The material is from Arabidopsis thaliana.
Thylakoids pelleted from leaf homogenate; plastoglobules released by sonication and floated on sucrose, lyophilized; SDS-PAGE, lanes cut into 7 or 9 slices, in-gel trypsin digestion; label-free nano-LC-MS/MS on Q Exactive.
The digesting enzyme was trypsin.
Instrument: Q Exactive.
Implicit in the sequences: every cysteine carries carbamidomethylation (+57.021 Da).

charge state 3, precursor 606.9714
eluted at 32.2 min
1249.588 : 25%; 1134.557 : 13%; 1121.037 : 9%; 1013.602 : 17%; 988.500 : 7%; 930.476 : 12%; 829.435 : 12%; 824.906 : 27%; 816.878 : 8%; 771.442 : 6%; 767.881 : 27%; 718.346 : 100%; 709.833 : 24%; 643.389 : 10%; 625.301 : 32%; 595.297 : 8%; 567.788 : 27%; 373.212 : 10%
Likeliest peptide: GLNVWDGFTHRYPEK - 0.99
Mods: none
Molecular formula: C84H119N23O23
Matched intensity: 82%
Backbone bonds with an ion: 8 of 14
Measured neutral mass: 1817.892 Da
Matched peaks: 373.212 y3, 829.435 y6, 930.476 y7, 1134.557 y9, 567.788 y9²⁺, 1249.588 y10, 625.301 y10²⁺, 718.346 y11²⁺, 767.881 y12²⁺, 824.906 y13²⁺, 709.833 y11-NH3²⁺